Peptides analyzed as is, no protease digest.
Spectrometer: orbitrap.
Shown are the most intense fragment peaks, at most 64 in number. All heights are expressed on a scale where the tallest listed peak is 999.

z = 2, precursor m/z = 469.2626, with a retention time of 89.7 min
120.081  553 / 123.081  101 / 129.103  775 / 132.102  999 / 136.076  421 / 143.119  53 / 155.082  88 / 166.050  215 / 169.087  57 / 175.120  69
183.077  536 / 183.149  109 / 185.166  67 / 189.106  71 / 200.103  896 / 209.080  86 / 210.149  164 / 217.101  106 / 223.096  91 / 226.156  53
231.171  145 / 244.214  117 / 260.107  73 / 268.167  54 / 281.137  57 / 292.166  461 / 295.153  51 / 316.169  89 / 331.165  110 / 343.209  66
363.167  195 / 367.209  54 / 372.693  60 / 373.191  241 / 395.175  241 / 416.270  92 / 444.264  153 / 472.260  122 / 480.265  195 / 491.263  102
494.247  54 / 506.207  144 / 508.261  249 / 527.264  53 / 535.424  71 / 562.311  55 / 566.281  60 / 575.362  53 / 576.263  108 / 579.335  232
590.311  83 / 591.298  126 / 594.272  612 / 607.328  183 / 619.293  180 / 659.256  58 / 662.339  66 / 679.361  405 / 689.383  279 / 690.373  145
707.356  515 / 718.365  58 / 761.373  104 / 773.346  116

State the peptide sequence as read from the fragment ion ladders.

For precursor m/z 469.2626 and charge 2+: neutral mass 936.511 Da.

y-ion ladder, read starting at the C-terminus, from H2O plus a proton (19.018):
y1 132.102: +113.084 = L/I
y2 231.171: +99.069 = V
y? 575.362: +344.191 = an unassigned stretch
End of the y ladder to MH+: 362.16 = an unassigned stretch

The b ladder begins at 1.007 (a proton) and is read from the N-terminus:
b2 200.103: +199.096 = a gap that fits A + Q (order open)
b3 363.167: +163.064 = Y
b4 491.263: +128.096 = K
b5 594.272: +103.009 = C
b6 707.356: +113.084 = L/I
Spacing between the final b ion and MH+ minus water: 212.15 = a gap that fits L/I + V (order open)

Putting the steps together: (199.096 Da)YKCLVL. This is not a full sequence. Leu and Ile weigh the same, so both are written L.

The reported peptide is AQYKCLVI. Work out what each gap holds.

Gap 199.096 -> AQ (199.096)
Total: 936.510 Da calculated, 936.511 Da from the precursor.

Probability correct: 0.99
What each peak is: 132.10 y1+ | 136.08 immonium Y | 183.08 b2-NH3+ | 200.10 b2+ | 231.17 y2+ | 316.17 CLV internal | 363.17 b3+ | 395.18 YKC internal | 444.26 KCLV internal | 491.26 b4+ | 508.26 YKCL internal | 575.36 y5+ | 576.26 b5-H2O+ | 594.27 b5+ | 679.36 a6+ | 707.36 b6+